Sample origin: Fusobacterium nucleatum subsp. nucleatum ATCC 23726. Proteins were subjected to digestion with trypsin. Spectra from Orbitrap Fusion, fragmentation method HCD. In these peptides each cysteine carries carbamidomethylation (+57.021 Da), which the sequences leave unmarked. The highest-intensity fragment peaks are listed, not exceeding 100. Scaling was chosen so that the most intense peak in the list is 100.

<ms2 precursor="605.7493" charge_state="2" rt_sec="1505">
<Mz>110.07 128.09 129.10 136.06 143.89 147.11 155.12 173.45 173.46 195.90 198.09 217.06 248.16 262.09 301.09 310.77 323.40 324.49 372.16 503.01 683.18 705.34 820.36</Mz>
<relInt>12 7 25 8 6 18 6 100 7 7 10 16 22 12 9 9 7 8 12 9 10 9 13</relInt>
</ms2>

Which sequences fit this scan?
#1 M[+15.9949]NEDDNEVTK - 99%

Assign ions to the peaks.
147.11,y_1
248.16,y_2
705.34,y_6
820.36,y_7
262.09,b_2
129.10,y_1-H2O
198.09,b_2-CH4SO

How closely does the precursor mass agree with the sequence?
Since the calculated m/z is 605.7483, the error works out to +1.7 ppm.

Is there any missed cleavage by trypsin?
No site was missed.

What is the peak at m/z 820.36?
m/z 820.36 = y_7; the last 7 residues (DDNEVTK), charge 1+.

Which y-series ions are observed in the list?
y1, y2, y6 and y7.